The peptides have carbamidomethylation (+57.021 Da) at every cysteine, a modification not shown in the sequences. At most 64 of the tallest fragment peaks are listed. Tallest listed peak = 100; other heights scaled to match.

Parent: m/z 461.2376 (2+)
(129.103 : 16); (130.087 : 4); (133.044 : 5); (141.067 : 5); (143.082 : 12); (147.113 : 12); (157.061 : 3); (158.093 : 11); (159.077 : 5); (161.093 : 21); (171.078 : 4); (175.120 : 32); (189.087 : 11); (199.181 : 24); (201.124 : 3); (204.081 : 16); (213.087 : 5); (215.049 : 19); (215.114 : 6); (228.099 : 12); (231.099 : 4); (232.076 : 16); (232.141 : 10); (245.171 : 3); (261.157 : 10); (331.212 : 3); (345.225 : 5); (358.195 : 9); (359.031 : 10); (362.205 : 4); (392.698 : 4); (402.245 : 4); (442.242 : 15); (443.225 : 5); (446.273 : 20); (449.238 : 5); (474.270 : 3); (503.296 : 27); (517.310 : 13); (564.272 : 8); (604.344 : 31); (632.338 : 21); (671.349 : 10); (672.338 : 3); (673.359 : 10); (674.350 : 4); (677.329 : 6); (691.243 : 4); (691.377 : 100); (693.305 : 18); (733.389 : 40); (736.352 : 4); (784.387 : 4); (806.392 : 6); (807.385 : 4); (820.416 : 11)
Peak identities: y(1) +R = 175.12; y(3) +NL = 402.25; y(4) +T = 503.30; y(5) +E = 632.34; y(6) +T = 733.39; y(7) +S = 820.42; b(2) +TS = 189.09; y(1)-NH3 = 158.09; y(6)-H2O^2 = 358.20; b(2)-H2O = 171.08; a(2) = 161.09
Peptide matches:
* TSTETNLR (prob. 0.99)
Mods: none
Calculated monoisotopic mass: 920.4563 Da
Mass error: +4.7 ppm
Matched intensity: 28%

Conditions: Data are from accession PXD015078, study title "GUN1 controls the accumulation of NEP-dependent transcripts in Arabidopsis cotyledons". The sample was sourced from Arabidopsis thaliana. Conditions of this sample: strain: Col-0; genotype: wild type; material: seedlings (cotyledons); treatment: none (no lincomycin); time: 6 days after sowing; extract: soluble protein fraction. The protease here was trypsin. Acquisition was done on Q Exactive.